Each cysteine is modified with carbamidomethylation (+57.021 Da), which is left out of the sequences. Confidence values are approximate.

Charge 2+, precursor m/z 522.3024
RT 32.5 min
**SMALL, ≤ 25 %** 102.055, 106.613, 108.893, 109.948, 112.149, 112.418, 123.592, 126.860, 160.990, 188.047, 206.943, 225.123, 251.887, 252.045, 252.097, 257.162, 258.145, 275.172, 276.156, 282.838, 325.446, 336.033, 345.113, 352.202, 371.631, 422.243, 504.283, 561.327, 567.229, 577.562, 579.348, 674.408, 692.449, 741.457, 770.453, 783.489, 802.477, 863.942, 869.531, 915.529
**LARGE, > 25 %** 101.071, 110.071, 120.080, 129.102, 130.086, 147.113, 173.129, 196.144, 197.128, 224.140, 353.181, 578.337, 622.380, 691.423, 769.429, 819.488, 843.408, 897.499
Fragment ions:
ion	m/z
y1	147.113
y2	275.172
y3	422.243
y4	578.337
y5	691.423
y6	819.488
b2	225.123
b3	353.181
b6	769.429
b7	897.499
y1-H2O	129.102
y1-NH3	130.086
y2-H2O	257.162
y2-NH3	258.145
y5-NH3	674.408
y7-NH3	915.529
a2	197.128
immonium Q	101.071
immonium F	120.080
Possible peptides: {"(pyro)-QLQIRFQK": "99%"}
Mods: cyclisation to pyroglutamate on the N-terminus
Formula: C48H78N14O12
Calculated monoisotopic mass: 1042.5924 Da
Precursor mass error: -2.0 ppm
Intensity explained: 57%
Backbone bonds with an ion: 6 of 7
From protein: UDP-glucose:glycoprotein glucosyltransferase 1 (UGGT1, Q9NYU2)
Protein's organism: Homo sapiens
Neutral mass: 1042.590 Da
Order not fixed by the main ion series: Q1-L2

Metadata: The sample analysed here came from Homo sapiens. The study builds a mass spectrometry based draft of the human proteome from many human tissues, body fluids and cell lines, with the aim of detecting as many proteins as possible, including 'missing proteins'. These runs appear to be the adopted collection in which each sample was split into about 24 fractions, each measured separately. Peptides were generated by digestion with trypsin. The method of fragmentation was HCD.